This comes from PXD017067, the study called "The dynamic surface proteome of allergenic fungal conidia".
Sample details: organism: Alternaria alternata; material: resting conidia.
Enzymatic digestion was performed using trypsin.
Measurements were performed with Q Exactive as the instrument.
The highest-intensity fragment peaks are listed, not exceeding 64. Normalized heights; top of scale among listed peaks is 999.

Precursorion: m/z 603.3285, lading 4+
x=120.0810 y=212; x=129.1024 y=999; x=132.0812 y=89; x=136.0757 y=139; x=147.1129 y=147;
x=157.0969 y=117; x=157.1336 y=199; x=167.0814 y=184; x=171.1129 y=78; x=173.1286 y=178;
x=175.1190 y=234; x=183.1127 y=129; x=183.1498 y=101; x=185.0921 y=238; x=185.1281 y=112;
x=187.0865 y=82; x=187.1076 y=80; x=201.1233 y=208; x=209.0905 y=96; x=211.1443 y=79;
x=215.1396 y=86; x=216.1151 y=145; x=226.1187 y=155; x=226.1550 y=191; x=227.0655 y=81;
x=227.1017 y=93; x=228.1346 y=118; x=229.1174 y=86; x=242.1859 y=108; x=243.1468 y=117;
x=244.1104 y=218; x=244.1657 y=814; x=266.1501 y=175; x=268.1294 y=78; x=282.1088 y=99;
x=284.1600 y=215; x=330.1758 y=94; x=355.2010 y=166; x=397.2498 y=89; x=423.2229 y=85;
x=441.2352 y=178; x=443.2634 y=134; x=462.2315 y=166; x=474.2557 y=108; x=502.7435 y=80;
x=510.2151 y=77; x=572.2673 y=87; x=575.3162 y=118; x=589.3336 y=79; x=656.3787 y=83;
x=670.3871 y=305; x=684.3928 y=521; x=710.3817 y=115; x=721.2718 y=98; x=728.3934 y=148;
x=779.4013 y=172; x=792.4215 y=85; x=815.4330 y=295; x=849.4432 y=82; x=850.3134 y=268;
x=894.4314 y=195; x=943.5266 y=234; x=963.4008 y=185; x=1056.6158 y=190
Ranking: {"LNKSPSTVEDPSVLKMPLTEPK": 0.99}
Chemical formula: C106H180N26O35S
Mass error: +1.0 ppm
Explained intensity: 50%
Backbone bonds with an ion: 13 of 21
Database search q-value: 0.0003
Observed mass: 2409.285 Da
Residues the ladder does not order: L1-N2, K3-S4, P5-T7, E9-D10, P11-V13, P17-L18
Ions assigned:
  129.1024 y1-H2O
  147.1129 y1
  187.1076 y3(2+)
  226.1550 y2-H2O
  228.1346 b2
  229.1174 y4-NH3(2+)
  244.1657 y2
  266.1501 internal-PSV-H2O
  284.1600 internal-PSV
  330.1758 internal-NKS
  355.2010 y3-H2O
  441.2352 internal-PLTE
  443.2634 b4
  474.2557 y4
  656.3787 internal-PSVLKM
  670.3871 y12(2+)
  684.3928 y6
  710.3817 b7-H2O
  728.3934 b7
  792.4215 y14(2+)
  815.4330 y7
  943.5266 y8
  1056.6158 y9